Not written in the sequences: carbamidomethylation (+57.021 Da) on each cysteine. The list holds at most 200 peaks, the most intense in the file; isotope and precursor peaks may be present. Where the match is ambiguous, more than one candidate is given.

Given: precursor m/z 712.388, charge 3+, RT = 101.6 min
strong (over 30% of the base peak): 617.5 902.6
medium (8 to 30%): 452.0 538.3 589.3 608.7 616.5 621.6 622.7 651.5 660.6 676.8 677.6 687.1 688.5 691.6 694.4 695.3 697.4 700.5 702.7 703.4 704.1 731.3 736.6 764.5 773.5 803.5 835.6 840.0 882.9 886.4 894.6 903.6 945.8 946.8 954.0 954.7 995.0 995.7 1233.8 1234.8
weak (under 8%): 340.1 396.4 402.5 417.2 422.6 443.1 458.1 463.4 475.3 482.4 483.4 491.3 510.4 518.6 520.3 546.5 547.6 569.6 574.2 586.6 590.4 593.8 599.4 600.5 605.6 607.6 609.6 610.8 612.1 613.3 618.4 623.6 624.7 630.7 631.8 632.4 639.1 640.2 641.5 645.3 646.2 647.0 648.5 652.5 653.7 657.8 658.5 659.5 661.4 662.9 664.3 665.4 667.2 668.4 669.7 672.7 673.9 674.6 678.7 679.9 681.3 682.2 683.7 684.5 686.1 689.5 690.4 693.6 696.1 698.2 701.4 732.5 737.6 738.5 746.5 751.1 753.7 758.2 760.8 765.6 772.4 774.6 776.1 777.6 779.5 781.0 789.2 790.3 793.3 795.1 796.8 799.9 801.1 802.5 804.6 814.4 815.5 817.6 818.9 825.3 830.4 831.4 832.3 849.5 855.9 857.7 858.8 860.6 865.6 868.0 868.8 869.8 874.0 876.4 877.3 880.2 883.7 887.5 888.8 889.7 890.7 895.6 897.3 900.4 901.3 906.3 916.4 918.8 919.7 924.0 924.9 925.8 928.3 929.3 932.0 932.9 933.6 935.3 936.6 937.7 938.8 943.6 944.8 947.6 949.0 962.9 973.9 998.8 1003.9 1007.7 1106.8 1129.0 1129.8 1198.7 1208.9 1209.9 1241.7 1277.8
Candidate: RLFEQEVPEIYDGTVIVK
Assignment confidence: very strong, 99%
Modifications: none | Explained intensity: 24% | Species: Staphylococcus aureus | Measured neutral mass: 2134.142 Da | Order not shown by the fragments: R1-E4, Q5-E6, P8-E9, Y11-D12, G13-I16, V17-K18
Peak annotations: 452.0 -> b7++, 546.5 -> b4, 616.5 -> y6, 617.5 -> y11++, 621.6 -> b10++, 803.5 -> b6, 804.6 -> b6 isotope, 894.6 -> y8, 895.6 -> y8 isotope, 902.6 -> b7, 903.6 -> b7 isotope, 945.8 -> b16++, 1007.7 -> y9, 1233.8 -> y11, 1234.8 -> y11 isotope

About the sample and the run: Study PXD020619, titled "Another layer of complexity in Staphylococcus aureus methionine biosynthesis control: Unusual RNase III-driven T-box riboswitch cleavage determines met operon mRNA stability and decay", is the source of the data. This sample is of Staphylococcus aureus subsp. aureus str. Newman origin. Conditions of this sample: strain: Newman; material: cells; medium: chemically defined medium without methionine; treatment: methionine addition after methionine deprivation; dose: 10 mM methionine; time: 60 min after methionine addition; method: Orbitrap Elite, label-free. The protease used was trypsin. Fragmentation: CID. The fragment scans are low resolution (about ±0.5 m/z).